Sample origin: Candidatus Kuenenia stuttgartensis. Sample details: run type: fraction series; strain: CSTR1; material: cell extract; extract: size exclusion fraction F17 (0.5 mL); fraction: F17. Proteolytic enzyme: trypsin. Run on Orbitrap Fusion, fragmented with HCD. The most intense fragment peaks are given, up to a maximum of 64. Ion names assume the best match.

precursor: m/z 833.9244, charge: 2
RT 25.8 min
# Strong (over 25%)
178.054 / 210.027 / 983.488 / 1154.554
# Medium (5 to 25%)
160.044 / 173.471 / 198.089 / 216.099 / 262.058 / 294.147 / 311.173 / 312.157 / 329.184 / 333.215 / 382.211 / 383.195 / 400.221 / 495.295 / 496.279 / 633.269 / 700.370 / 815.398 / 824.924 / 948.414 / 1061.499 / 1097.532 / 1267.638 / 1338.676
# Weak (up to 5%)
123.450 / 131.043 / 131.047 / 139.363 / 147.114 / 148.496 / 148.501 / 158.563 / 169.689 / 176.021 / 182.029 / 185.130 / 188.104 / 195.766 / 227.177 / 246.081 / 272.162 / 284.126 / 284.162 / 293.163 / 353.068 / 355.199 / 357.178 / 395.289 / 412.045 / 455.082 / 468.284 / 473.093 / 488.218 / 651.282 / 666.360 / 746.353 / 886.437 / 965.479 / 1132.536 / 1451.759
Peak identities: y1 +K = 147.114, y3 +SV = 333.215, y4 +Y = 496.279, y6 +GF = 700.370, y7 +D = 815.398, y8 +A = 886.437, y9 +P = 983.488, y10 +N = 1097.532, y11 +G = 1154.554, y12 +I = 1267.638, y13 +A = 1338.676, y14 +I = 1451.759, b2 +QS = 216.099, b3 +I = 329.184, b4 +A = 400.221, y9-H2O = 965.479, b2-H2O = 198.089, b3-H2O = 311.173, b3-NH3 = 312.157, b4-H2O = 382.211, b4-NH3 = 383.195, b5-H2O = 495.295, b7-H2O = 666.360, a2 = 188.104, parent-H2O(2+) = 824.924, int IA = 185.130, int SIA = 272.162, int PAD = 284.126, int PADGF = 488.218, int PADGFY = 651.282
Top hit: QSIAIGNPADGFYSVK
P(correct): 99%
Lower-ranked matches: none found
Molecular formula: C75H115N19O24
Calculated mass: 1665.8362 Da
Precursor mass error: -1.2 ppm
Bond coverage: 12 of 15
From protein: Threonine synthase (thrC, Q1PUL7)
Position in protein: 305-320
Neutral mass: 1665.834 Da